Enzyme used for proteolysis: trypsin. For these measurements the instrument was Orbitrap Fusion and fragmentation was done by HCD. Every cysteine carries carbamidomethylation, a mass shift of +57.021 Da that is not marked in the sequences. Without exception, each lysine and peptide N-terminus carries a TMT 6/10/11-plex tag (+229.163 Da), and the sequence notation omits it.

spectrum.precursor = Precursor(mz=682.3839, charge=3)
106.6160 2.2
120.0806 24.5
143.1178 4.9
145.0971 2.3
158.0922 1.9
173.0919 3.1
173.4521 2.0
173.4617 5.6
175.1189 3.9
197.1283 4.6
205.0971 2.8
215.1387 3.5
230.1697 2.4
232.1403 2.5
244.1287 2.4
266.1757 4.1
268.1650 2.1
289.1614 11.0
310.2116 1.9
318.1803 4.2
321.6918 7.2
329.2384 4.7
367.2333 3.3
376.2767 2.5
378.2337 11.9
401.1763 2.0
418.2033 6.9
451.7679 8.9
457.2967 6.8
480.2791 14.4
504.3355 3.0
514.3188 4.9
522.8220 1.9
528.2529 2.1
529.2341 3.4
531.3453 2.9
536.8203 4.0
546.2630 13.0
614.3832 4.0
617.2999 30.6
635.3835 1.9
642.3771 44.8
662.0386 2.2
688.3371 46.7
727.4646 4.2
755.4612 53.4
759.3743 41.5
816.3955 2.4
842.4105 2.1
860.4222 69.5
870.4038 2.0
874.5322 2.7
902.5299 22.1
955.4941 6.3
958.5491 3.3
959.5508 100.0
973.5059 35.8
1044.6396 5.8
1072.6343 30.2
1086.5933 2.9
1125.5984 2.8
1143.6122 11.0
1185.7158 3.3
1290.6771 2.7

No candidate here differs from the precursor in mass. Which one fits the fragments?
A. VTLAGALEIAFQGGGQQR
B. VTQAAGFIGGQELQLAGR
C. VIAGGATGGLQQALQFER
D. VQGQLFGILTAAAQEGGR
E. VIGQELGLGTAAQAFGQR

Result: D, VQGQLFGILTAAAQEGGR. b and y ions with a match: 2 for A, 3 for B, 2 for C, 22 for D and 2 for E.

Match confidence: high
Matched peaks:
959.55  b_7
860.42  y_9
755.46  b_5
688.34  y_7
642.38  b_4
759.37  y_8
973.51  y_10
617.30  y_6
1072.63  b_8
120.08  F immonium
902.53  b_6
546.26  y_5
1143.61  y_12
289.16  y_3
418.20  y_4
457.30  b_2
955.49  y_10-H2O
1044.64  a_8
514.32  b_3
329.24  b_1
197.13  int LT-H2O
727.46  a_5
318.18  int LFG
614.38  a_4
175.12  y_1
215.14  int LT
529.23  y_5-NH3
1185.72  b_9
173.09  int TA
1086.59  y_11
1125.60  y_12-H2O
205.10  int FG
1290.68  y_13
874.53  a_6
232.14  y_2
244.13  int TAA
230.17  cleaved tag
145.10  int TA-CO
842.41  y_9-H2O
528.25  y_5-H2O
401.18  y_4-NH3
158.09  y_1-NH3